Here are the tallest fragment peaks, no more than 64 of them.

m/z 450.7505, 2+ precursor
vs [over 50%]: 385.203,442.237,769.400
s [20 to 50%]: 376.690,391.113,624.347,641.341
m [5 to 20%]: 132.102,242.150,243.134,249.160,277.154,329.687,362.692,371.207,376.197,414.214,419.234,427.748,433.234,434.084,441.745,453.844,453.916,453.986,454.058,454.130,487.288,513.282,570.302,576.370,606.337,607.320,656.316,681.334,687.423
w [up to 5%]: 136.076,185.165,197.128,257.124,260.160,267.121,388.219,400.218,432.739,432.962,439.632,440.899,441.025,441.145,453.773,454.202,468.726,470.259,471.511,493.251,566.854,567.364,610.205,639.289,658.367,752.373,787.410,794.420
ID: YIHVGAQL
Estimated probability: 0.99
PTMs: none
Formula: C42H65N11O11
Calculated monoisotopic mass: 899.4865 Da
Intensity explained: 67%
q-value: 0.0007
Protein match: Unconventional myosin-Id (MYO1D, O94832)
Location: 230-237
Fragment assignments:
y1	132.102
immonium Y	136.076
y2-H2O	242.150
y2-NH3	243.134
a2	249.160
int GAQ	257.124
y2	260.160
b2	277.154
b7-H2O^2	376.197
b7-NH3^2	376.690
b7^2	385.203
y4	388.219
b3	414.214
prec-H2O^2	441.745
prec-NH3^2	442.237
y5-NH3	470.259
y5	487.288
b4	513.282
b5	570.302
y6-NH3	607.320
y6	624.347
b6	641.341
b7-NH3	752.373
b7	769.400

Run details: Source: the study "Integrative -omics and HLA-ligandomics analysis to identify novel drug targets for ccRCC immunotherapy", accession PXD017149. Sample organism: Homo sapiens. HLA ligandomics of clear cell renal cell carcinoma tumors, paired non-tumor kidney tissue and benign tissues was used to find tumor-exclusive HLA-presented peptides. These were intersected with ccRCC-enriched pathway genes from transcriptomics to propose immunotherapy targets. Recorded for this sample: material: non-tumor kidney tissue; clinical group: non-tumor tissue of ccRCC patient. The peptides were not produced by a protease digestion step. The measurements used LTQ Orbitrap as the mass spectrometer and CID for fragmentation.